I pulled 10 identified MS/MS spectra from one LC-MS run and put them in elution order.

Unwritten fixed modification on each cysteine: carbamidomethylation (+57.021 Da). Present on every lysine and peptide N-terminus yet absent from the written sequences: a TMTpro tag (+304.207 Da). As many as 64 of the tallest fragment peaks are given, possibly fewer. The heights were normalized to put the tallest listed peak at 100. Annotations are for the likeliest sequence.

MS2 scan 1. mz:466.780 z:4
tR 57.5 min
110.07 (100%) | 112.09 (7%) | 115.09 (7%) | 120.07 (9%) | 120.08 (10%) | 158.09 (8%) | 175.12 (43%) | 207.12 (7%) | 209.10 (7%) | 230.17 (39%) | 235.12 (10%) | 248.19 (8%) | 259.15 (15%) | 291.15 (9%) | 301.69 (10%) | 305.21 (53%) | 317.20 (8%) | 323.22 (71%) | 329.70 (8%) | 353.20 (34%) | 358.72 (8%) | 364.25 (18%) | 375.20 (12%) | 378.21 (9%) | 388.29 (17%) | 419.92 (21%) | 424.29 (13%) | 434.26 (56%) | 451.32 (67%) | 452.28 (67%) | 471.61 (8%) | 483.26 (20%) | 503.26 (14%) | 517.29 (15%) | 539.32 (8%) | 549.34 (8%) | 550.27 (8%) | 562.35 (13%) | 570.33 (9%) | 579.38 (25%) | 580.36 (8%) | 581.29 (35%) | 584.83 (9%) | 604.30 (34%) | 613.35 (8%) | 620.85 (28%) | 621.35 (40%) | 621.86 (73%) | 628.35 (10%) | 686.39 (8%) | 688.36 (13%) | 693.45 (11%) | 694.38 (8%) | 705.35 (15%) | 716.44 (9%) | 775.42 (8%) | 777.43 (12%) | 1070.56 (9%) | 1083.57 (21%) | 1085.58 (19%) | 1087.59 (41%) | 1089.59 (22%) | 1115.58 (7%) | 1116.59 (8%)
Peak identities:
451.32 → y1 +K
579.38 → y2 +Q
716.44 → y3 +H
358.72 → y3²⁺
471.61 → y11³⁺
452.28 → b1 +F
562.35 → y2-NH3
424.29 → a1
110.07 → Imm-H
120.08 → Imm-F
305.21 → whole tag
Assignment: FALSLSPGAHQK
Confidence in the match: 0.90
Could also be: none
Modifications: only the fixed ones; Calculated monoisotopic mass: 1863.0864 Da

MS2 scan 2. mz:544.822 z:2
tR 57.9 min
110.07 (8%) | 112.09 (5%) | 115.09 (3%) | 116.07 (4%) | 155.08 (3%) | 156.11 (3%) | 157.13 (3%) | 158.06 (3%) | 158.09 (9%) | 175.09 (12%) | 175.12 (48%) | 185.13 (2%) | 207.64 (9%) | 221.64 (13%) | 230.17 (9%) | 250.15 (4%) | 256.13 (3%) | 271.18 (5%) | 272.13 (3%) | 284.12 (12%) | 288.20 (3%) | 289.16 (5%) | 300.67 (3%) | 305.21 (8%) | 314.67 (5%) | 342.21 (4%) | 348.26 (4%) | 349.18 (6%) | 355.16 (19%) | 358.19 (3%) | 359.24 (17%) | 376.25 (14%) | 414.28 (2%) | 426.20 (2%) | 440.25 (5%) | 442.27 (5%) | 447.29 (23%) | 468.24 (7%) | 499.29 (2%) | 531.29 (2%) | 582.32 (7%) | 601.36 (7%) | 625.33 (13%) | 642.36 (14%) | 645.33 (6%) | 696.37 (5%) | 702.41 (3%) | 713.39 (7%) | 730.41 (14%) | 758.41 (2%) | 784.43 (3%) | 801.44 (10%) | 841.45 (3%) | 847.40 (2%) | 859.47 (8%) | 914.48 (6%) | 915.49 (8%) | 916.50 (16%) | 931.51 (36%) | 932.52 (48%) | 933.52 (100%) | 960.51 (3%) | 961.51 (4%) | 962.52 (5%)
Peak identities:
175.12 → y1 +R
288.20 → y2 +L
359.24 → y3 +A
642.36 → y6 +PGE
713.39 → y7 +A
376.25 → b1 +A
447.29 → b2 +A
601.36 → b4 +PG
730.41 → b5 +E
801.44 → b6 +A
158.09 → y1-NH3
271.18 → y2-NH3
342.21 → y3-NH3
625.33 → y6-NH3
696.37 → y7-NH3
348.26 → a1
702.41 → a5
284.12 → internal PGE
355.16 → internal APGE
468.24 → internal PGEAL
112.09 → Imm-R-NH3
305.21 → whole tag
Assignment: AAPGEALR
Confidence in the match: 0.99
Could also be: none
Modifications: only the fixed ones; Calculated monoisotopic mass: 1087.6310 Da

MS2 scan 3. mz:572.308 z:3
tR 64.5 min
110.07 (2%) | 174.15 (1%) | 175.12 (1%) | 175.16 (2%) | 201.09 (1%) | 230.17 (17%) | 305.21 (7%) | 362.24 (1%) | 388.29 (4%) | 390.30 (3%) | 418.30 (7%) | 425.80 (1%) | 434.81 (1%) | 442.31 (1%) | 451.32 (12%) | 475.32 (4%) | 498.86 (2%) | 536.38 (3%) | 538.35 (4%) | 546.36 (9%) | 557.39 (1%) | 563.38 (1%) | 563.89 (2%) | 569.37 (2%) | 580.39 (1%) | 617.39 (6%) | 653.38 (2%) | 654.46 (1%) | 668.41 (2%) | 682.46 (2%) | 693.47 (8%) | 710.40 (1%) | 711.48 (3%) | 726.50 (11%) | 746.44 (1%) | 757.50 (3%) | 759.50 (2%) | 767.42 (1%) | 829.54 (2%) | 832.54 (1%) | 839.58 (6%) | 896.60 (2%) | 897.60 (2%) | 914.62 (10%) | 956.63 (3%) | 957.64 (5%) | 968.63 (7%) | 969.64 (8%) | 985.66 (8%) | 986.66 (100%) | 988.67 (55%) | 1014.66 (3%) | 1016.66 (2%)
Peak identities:
451.32 → y1 +K
538.35 → y2 +S
653.38 → y3 +D
710.40 → y4 +G
767.42 → y5 +G
362.24 → b1 +G
475.32 → b2 +L
546.36 → b3 +A
617.39 → b4 +A
746.44 → b5 +E
305.21 → whole tag
Assignment: GLAAEDSGGDSK
Confidence in the match: 0.90
Could also be: none
Modifications: only the fixed ones; Calculated monoisotopic mass: 1713.9030 Da

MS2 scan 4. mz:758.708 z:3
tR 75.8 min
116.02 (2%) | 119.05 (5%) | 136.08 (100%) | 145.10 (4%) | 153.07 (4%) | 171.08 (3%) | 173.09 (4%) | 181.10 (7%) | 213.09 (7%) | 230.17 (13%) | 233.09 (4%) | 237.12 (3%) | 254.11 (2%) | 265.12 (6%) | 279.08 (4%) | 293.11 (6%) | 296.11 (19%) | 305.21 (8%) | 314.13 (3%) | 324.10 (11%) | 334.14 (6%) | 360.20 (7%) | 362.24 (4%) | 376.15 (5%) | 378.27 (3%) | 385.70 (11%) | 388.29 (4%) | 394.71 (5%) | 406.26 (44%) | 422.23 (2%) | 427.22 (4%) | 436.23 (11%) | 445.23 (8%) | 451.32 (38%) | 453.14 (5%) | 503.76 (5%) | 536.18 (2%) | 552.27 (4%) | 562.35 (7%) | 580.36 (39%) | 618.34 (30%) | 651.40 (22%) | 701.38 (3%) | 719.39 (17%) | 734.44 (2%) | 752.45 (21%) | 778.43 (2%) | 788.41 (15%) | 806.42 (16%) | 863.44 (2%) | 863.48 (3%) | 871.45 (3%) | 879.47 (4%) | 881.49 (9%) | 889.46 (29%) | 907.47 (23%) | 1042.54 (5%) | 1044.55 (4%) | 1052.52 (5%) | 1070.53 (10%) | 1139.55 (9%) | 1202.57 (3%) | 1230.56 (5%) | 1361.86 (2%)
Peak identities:
451.32 → y1 +K
580.36 → y2 +E
651.40 → y3 +A
752.45 → y4 +T
881.49 → y5 +E
1044.55 → y6 +Y
406.26 → b1 +T
618.34 → b3 +PD
719.39 → b4 +T
806.42 → b5 +S
907.47 → b6 +T
1070.53 → b7 +Y
1230.56 → b8 +C
562.35 → y2-H2O
734.44 → y4-H2O
863.48 → y5-H2O
701.38 → b4-H2O
788.41 → b5-H2O
889.46 → b6-H2O
1052.52 → b7-H2O
378.27 → a1
778.43 → a5
879.47 → a6
1042.54 → a7
1202.57 → a8
145.10 → internal TA-CO
173.09 → internal TA
213.09 → internal PD
237.12 → internal TY-CO
265.12 → internal TY
293.11 → internal YE
296.11 → internal YC-CO
314.13 → internal PDT
324.10 → internal YC
453.14 → internal CYE
136.08 → Imm-Y
305.21 → whole tag
Assignment: TPDTSTYCYETAEK
Confidence in the match: 0.99
Could also be: none
Modifications: only the fixed ones; Calculated monoisotopic mass: 2273.1019 Da

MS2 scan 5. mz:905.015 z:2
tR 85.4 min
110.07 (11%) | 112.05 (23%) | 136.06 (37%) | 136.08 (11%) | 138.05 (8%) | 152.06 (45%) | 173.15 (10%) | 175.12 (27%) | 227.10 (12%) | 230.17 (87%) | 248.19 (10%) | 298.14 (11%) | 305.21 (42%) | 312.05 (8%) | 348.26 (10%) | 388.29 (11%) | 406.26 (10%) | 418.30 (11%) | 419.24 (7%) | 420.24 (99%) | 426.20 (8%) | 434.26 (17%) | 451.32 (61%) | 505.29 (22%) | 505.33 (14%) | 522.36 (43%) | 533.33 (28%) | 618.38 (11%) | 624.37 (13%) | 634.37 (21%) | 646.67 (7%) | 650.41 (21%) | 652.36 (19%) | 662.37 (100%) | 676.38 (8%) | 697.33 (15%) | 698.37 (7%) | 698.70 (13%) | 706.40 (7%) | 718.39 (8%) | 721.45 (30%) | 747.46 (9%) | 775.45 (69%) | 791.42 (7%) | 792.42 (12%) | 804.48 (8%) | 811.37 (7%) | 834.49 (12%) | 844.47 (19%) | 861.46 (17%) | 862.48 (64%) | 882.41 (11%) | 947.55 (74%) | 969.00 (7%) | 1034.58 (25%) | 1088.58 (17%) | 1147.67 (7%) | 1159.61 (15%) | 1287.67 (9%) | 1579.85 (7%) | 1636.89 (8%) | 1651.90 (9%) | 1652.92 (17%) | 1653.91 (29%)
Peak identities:
451.32 → y1 +K
522.36 → y2 +A
650.41 → y3 +Q
721.45 → y4 +A
947.55 → y6 +PE
1034.58 → y7 +S
1147.67 → y8 +L
420.24 → b1 +D
533.33 → b2 +I
662.37 → b3 +E
775.45 → b4 +L
862.48 → b5 +S
1088.58 → b7 +PE
1159.61 → b8 +A
1287.67 → b9 +Q
844.47 → b5-H2O
505.33 → a2
634.37 → a3
747.46 → a4
834.49 → a5
227.10 → internal PE
298.14 → internal PEA
426.20 → internal PEAQ
305.21 → whole tag
Assignment: DIELSPEAQAK
Confidence in the match: 0.99
Could also be: none
Modifications: only the fixed ones; Calculated monoisotopic mass: 1808.0177 Da

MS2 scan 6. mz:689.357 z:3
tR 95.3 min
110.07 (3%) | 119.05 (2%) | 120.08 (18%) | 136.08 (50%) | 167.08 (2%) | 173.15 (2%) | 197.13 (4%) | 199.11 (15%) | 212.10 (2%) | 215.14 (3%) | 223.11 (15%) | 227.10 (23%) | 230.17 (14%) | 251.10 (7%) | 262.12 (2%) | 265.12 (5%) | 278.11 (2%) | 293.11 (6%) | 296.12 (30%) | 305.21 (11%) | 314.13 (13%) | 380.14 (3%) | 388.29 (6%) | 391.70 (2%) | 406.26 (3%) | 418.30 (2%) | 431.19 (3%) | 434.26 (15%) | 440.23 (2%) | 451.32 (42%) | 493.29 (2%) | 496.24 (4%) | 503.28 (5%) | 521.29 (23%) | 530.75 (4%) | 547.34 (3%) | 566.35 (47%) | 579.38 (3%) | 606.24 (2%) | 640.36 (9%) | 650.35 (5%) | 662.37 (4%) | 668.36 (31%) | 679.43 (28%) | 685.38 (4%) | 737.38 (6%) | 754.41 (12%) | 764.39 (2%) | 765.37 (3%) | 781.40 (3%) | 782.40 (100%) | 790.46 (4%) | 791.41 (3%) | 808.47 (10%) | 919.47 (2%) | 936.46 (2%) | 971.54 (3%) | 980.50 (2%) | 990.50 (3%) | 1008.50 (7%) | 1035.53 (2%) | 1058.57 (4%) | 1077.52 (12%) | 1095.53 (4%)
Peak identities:
451.32 → y1 +K
566.35 → y2 +D
679.43 → y3 +L
808.47 → y4 +E
971.54 → y5 +Y
1058.57 → y6 +S
434.26 → b1 +E
521.29 → b2 +S
668.36 → b3 +F
782.40 → b4 +N
1008.50 → b6 +PE
1095.53 → b7 +S
790.46 → y4-H2O
503.28 → b2-H2O
650.35 → b3-H2O
764.39 → b4-H2O
765.37 → b4-NH3
1077.52 → b7-H2O
406.26 → a1
493.29 → a2
640.36 → a3
754.41 → a4
980.50 → a6
199.11 → internal PE-CO
212.10 → internal NP
223.11 → internal SY-CO
227.10 → internal PE
251.10 → internal SY
262.12 → internal FN
265.12 → internal YE-CO
293.11 → internal YE
296.12 → internal PES-H2O
314.13 → internal PES
380.14 → internal ESY
606.24 → internal PESYE
120.08 → Imm-F
136.08 → Imm-Y
305.21 → whole tag
Assignment: ESFNPESYELDK
Confidence in the match: 0.99
Could also be: none
Modifications: only the fixed ones; Calculated monoisotopic mass: 2065.0501 Da

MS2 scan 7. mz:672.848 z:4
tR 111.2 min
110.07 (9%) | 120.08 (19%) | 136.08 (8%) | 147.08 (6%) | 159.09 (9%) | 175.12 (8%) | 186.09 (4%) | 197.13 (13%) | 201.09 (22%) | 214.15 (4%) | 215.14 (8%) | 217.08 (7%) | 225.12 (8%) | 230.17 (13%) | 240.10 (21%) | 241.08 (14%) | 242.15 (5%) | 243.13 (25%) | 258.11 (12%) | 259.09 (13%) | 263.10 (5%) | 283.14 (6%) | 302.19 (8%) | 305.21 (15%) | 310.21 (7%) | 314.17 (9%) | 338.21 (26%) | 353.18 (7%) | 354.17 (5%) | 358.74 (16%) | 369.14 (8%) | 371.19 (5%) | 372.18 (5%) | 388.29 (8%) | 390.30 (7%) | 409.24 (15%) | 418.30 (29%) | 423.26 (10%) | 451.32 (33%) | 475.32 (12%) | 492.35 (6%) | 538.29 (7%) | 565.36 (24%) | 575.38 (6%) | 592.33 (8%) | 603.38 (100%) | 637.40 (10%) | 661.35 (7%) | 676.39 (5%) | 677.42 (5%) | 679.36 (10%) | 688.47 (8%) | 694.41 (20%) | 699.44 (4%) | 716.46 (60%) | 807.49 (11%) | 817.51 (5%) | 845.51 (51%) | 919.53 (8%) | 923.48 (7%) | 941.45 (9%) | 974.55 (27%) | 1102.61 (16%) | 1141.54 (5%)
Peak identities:
451.32 → y1 +K
637.40 → y2 +W
919.53 → y5 +PGQ
592.33 → b3 +ESA
679.36 → b4 +S
941.45 → b6 +FD
1141.54 → b8 +AE
661.35 → b4-H2O
120.08 → Imm-F
159.09 → Imm-W
305.21 → whole tag
Assignment: ESASFDAEISEADIPGQWK
Confidence in the match: 0.90
Could also be: none
Modifications: only the fixed ones; Calculated monoisotopic mass: 2687.3576 Da

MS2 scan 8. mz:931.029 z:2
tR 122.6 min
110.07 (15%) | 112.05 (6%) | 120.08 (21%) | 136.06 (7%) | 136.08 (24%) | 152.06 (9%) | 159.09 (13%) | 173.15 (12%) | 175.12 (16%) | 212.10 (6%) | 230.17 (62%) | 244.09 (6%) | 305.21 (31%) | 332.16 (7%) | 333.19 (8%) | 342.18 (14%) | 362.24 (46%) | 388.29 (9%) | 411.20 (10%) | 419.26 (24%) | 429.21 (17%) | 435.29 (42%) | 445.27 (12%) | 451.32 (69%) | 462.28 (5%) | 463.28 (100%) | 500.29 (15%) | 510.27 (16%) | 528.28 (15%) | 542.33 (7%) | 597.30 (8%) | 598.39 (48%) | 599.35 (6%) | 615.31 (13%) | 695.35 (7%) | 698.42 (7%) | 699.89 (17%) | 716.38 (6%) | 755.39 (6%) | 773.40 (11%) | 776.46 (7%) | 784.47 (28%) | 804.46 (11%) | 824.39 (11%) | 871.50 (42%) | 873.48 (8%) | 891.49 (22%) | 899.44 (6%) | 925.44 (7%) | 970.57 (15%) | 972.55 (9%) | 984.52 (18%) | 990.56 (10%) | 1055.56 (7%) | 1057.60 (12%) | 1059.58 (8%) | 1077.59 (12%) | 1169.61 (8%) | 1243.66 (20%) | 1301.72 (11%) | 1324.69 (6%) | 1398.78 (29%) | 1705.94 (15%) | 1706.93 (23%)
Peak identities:
451.32 → y1 +K
598.39 → y2 +F
784.47 → y3 +W
871.50 → y4 +S
970.57 → y5 +V
1057.60 → y6 +S
1301.72 → y8 +PF
1398.78 → y9 +P
699.89 → y9²⁺
362.24 → b1 +G
463.28 → b2 +T
804.46 → b5 +PPF
891.49 → b6 +S
990.56 → b7 +V
1077.59 → b8 +S
445.27 → b2-H2O
542.33 → b3-H2O
873.48 → b6-H2O
972.55 → b7-H2O
1059.58 → b8-H2O
435.29 → a2
776.46 → a5
332.16 → internal PFS
342.18 → internal PPF
429.21 → internal PPFS
528.28 → internal PPFSV
615.31 → internal PPFSVS
120.08 → Imm-F
159.09 → Imm-W
305.21 → whole tag
Assignment: GTPPFSVSWFK
Confidence in the match: 0.99
Could also be: none
Modifications: only the fixed ones; Calculated monoisotopic mass: 1860.0431 Da

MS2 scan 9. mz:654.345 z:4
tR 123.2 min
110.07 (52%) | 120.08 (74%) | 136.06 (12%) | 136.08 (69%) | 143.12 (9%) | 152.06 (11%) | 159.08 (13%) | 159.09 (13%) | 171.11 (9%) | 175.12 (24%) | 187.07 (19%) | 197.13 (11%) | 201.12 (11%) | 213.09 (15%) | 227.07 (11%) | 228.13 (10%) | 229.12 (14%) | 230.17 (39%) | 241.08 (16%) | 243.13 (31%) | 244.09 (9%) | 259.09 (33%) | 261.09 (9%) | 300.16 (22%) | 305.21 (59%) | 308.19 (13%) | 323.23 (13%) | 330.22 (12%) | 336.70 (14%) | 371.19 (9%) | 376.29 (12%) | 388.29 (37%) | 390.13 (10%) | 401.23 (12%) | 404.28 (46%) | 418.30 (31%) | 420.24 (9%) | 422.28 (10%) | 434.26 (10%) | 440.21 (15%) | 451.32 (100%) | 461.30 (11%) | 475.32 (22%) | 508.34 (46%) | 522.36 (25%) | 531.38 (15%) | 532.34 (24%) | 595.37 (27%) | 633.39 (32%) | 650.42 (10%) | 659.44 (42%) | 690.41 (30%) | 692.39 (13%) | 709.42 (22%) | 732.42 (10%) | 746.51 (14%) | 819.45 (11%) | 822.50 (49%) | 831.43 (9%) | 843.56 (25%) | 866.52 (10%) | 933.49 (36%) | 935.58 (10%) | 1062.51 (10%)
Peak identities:
451.32 → y1 +K
508.34 → y2 +G
595.37 → y3 +S
709.42 → y4 +N
822.50 → y5 +L
404.28 → b1 +V
475.32 → b2 +A
532.34 → b3 +G
633.39 → b4 +T
690.41 → b5 +G
819.45 → b6 +E
933.49 → b8 +GG
692.39 → y4-NH3
376.29 → a1
228.13 → internal GGL
244.09 → internal GEG
300.16 → internal GLE
390.13 → internal EEM
305.21 → whole tag
Assignment: VAGTGEGGLEEMVEELNSGK
Confidence in the match: 0.99
Could also be: none
Modifications: only the fixed ones; Calculated monoisotopic mass: 2613.3453 Da

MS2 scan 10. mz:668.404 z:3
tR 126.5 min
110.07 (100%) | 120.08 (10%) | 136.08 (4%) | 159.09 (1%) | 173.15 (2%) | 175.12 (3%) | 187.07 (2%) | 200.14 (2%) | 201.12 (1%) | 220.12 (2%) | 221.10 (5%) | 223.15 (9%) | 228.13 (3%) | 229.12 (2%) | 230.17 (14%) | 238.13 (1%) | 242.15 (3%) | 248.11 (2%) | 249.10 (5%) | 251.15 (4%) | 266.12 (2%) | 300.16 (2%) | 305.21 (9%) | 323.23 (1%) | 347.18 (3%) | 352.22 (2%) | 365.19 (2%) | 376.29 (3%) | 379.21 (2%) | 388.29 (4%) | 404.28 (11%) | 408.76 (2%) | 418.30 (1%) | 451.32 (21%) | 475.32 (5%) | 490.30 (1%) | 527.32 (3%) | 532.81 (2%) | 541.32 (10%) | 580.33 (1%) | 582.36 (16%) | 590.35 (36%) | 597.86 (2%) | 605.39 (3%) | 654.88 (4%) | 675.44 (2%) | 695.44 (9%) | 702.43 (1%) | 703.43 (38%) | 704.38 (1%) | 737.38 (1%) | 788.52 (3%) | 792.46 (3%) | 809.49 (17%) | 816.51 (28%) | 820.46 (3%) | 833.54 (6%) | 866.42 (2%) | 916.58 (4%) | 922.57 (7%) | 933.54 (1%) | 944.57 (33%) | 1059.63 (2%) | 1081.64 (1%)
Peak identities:
451.32 → y1 +K
582.36 → y2 +M
695.44 → y3 +L
809.49 → y4 +N
922.57 → y5 +I
1059.63 → y6 +H
404.28 → b1 +V
475.32 → b2 +A
590.35 → b3 +D
703.43 → b4 +L
816.51 → b5 +L
944.57 → b6 +Q
1081.64 → b7 +H
541.32 → b7²⁺
597.86 → b8²⁺ +I
654.88 → b9²⁺ +N
792.46 → y4-NH3
532.81 → b7-NH3²⁺
376.29 → a1
675.44 → a4
788.52 → a5
916.58 → a6
187.07 → internal AD
200.14 → internal IN-CO
201.12 → internal DL-CO
223.15 → internal HI-CO
228.13 → internal IN
229.12 → internal DL
238.13 → internal QH-CO
242.15 → internal LQ
251.15 → internal HI
266.12 → internal QH
300.16 → internal ADL
365.19 → internal HIN
379.21 → internal LQH
110.07 → Imm-H
305.21 → whole tag
Assignment: VADLLQHINLMK
Confidence in the match: 0.99
Could also be: none
Modifications: only the fixed ones; Calculated monoisotopic mass: 2002.1894 Da

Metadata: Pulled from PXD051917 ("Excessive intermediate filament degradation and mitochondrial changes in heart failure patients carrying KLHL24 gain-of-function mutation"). The specimen is from Homo sapiens. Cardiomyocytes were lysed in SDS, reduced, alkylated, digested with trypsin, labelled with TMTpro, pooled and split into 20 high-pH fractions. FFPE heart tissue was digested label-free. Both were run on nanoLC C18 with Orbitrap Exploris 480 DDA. Digestion enzyme: trypsin. For these measurements the instrument was Orbitrap Exploris 480 and fragmentation was done by HCD.